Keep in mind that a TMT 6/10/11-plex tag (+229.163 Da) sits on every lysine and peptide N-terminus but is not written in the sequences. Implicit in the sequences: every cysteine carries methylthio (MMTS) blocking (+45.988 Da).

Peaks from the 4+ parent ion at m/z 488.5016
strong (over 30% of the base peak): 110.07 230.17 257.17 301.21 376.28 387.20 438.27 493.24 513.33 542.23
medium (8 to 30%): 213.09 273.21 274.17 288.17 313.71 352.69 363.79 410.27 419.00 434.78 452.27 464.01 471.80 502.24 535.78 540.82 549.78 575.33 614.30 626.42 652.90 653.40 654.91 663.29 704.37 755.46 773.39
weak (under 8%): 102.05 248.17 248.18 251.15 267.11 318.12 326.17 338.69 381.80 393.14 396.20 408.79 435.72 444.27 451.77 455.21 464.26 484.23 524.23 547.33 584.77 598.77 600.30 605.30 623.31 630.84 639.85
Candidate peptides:
#1 AHHES[+79.9663]PDLELHK (very high, 99%)
Molecular formula: C77[13C]8H134N21[15N]2O27P; Theoretical neutral mass: 1949.9766 Da; Mass error: +0.3 ppm; Share of listed intensity explained: 81%; Bond coverage: 10 of 11; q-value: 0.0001; Taxon: Mus musculus; Observed mass: 1949.977 Da
Fragment assignments: 102.05 -> imm. E, 110.07 -> imm. H, 213.09 -> int(PD), 230.17 -> tag ion, 251.15 -> int(LH), 257.17 -> y(2)++, 267.11 -> int(HE), 273.21 -> a(1), 288.17 -> b(3)++, 301.21 -> b(1), 313.71 -> y(3)++, 326.17 -> int(PDL), 352.69 -> b(4)++, 376.28 -> y(1), 387.20 -> b(5)-H3PO4++, 410.27 -> a(2), 434.78 -> y(5)++, 435.72 -> b(6)-H3PO4++, 438.27 -> b(2), 455.21 -> int(PDLE), 464.01 -> parent-H3PO4++++, 464.26 -> parent-H3PO4++++ 13C, 493.24 -> b(7)-H3PO4++, 513.33 -> y(2), 540.82 -> y(7)++, 542.23 -> b(7)++, 547.33 -> a(3), 549.78 -> b(8)-H3PO4++, 575.33 -> b(3), 598.77 -> b(8)++, 614.30 -> b(9)-H3PO4++, 626.42 -> y(3), 639.85 -> y(9)-H3PO4++, 663.29 -> b(9)++, 704.37 -> b(4), 755.46 -> y(4), 773.39 -> b(5)-H3PO4

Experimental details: Organism: Mus musculus. Proteins were subjected to digestion with trypsin. Instrument = Orbitrap Fusion Lumos.